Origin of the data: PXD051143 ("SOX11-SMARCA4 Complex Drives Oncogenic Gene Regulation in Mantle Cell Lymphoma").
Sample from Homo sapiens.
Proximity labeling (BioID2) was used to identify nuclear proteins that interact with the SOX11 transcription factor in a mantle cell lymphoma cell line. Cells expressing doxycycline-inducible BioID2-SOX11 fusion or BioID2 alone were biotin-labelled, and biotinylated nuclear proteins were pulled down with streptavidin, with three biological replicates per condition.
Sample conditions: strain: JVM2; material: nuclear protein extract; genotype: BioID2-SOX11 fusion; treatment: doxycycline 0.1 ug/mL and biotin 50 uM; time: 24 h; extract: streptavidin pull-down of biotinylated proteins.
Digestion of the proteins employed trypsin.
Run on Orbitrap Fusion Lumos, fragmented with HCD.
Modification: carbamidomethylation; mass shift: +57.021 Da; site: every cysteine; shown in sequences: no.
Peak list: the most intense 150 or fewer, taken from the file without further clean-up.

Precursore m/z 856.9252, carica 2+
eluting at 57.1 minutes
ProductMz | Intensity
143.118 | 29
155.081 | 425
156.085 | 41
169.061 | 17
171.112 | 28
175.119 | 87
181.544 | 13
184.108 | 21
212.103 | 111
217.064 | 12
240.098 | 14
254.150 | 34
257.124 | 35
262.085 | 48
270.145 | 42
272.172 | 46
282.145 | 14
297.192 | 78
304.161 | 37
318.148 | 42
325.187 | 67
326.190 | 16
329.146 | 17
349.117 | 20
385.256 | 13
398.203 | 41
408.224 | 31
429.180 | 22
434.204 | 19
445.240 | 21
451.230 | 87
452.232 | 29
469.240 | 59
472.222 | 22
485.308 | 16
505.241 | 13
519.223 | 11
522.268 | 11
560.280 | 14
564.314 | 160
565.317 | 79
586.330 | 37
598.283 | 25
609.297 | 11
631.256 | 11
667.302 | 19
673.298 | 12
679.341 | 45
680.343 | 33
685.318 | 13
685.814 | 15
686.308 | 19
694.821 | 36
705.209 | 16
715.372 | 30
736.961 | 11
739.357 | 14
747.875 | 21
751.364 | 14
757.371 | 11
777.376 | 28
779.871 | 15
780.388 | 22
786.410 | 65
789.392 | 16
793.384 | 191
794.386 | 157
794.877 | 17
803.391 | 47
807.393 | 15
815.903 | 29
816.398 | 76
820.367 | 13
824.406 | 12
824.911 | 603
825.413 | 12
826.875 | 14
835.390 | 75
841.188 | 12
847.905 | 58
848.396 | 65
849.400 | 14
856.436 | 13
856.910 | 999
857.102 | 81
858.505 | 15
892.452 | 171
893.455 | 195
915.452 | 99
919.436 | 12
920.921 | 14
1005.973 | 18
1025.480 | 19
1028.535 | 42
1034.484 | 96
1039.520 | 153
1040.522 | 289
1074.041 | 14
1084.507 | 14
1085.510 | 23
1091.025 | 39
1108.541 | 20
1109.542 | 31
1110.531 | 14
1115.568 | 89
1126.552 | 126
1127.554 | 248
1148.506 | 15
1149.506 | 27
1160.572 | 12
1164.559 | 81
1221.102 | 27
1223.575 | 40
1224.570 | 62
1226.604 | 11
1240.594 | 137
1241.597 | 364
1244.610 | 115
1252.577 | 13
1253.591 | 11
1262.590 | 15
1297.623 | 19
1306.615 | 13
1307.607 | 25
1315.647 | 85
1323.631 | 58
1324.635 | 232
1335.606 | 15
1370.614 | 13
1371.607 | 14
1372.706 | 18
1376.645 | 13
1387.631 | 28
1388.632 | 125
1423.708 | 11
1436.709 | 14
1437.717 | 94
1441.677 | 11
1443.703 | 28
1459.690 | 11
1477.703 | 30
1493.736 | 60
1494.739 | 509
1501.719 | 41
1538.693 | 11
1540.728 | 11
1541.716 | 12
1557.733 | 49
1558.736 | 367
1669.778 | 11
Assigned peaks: 1244.610 = y11 | 915.452 = y8 | 1115.568 = y10 | 451.230 = b4-H2O | 175.119 = y1 | 1315.647 = y12 | 786.410 = y7 | 469.240 = b4 | 272.172 = y2 | 1028.535 = y9 | 270.145 = b2 | 398.203 = b3 | 586.330 = y5 | 715.372 = y6 | 452.232 = b4-H2O iso1 | 777.376 = y14-H2O(2+) | 1443.703 = y13 | 598.283 = b5 | 780.388 = b7-H2O | 667.302 = b6-H2O | 385.256 = y3 | 685.318 = b6 | 1226.604 = y11-H2O | 1441.677 = b13
Match: [Acetyl]-VQQAESLEAESNLPR
Reliability: 90%
Other candidates: none
Calculated mass: 1711.8377 Da | Precursor error: -1.1 ppm | Matched intensity: 12% | Backbone bonds with an ion: 12 of 14 | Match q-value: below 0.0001 | Neutral mass: 1711.836 Da | Order not fixed by the main ion series: V1-Q2, S11-N12